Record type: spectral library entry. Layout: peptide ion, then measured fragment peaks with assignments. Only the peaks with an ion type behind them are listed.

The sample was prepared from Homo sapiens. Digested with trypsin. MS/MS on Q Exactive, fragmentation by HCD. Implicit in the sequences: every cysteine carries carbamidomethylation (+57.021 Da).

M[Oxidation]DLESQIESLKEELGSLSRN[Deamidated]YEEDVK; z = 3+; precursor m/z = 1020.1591
- 129.103 (37) (y(1)-H2O),
- 130.087 (17) (y(1)-NH3),
- 136.076 (10) (imm(Y)),
- 147.114 (36) (y(1)),
- 199.072 (18) (b(2)-CH4SO),
- 201.125 (9) (internal SL),
- 216.099 (12) (internal SQ),
- 243.135 (16) (internal LE),
- 246.182 (95) (y(2)),
- 263.071 (97) (b(2)),
- 312.157 (21) (b(3)-CH4SO),
- 348.161 (12) (a(3)),
- 361.210 (9) (y(3)),
- 376.155 (100) (b(3)),
- 441.201 (14) (b(4)-CH4SO),
- 490.254 (11) (y(4)),
- 505.198 (38) (b(4)),
- 720.288 (11) (b(6)),
- 769.372 (9) (b(7)-CH4SO),
- 782.360 (49) (y(6)),
- 884.919 (13) (y(15)++),
- 897.380 (13) (y(7)),
- 932.806 (10) (y(24)+++),
- 948.964 (14) (y(16)++),
- 949.467 (20) (y(16)++ M+1),
- 1005.513 (11) (y(17)++),
- 1049.028 (27) (y(18)++),
- 1104.544 (14) (y(19)-H2O++),
- 1113.549 (48) (y(19)++),
- 1139.046 (13) (b(20)++),
- 1140.527 (13) (y(9)),
- 1161.586 (9) (y(20)-NH3++),
- 1170.091 (34) (y(20)++),
- 1225.613 (15) (y(21)-NH3++),
- 1234.119 (12) (y(21)++),
- 1268.628 (10) (y(22)-H2O++),
- 1269.131 (16) (y(22)-NH3++),
- 1277.644 (64) (y(22)++),
- 1333.654 (18) (y(23)-NH3++),
- 1342.159 (39) (y(23)++),
- 1397.654 (20) (y(12)),
- 1398.667 (25) (y(12) M+1),
- 1407.141 (25) (b(24)++),
- 1768.815 (13) (y(15))
Posterior probability: 98%

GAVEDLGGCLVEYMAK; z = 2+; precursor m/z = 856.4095
- 129.067 (6) (b(2)),
- 129.103 (18) (y(1)-H2O),
- 130.087 (9) (y(1)-NH3),
- 136.076 (17) (imm(Y)),
- 143.119 (6) (internal AV-CO),
- 147.114 (15) (y(1)),
- 171.114 (9) (internal AV),
- 200.140 (8) (a(3)),
- 201.124 (20) (y(2)-NH3),
- 218.151 (21) (y(2)),
- 228.135 (38) (b(3)),
- 229.119 (26) (internal VE),
- 245.078 (13) (internal ED),
- 275.082 (9) (internal GGC),
- 286.140 (10) (internal DLG),
- 329.184 (7) (a(4)),
- 344.147 (35) (internal VED),
- 349.192 (27) (y(3)),
- 357.178 (19) (b(4)),
- 388.166 (9) (internal LGGC),
- 454.194 (13) (b(5)-H2O),
- 472.206 (15) (b(5)),
- 512.256 (42) (y(4)),
- 557.297 (8) (a(6)),
- 585.291 (7) (b(6)),
- 623.290 (7) (y(5)-H2O),
- 641.298 (40) (y(5)),
- 740.367 (20) (y(6)),
- 853.453 (15) (y(7)),
- 1013.480 (11) (y(8)),
- 1070.505 (31) (y(9)),
- 1127.527 (100) (y(10)),
- 1240.611 (24) (y(11)),
- 1355.638 (29) (y(12)),
- 1484.687 (15) (y(13))
Posterior probability: 99%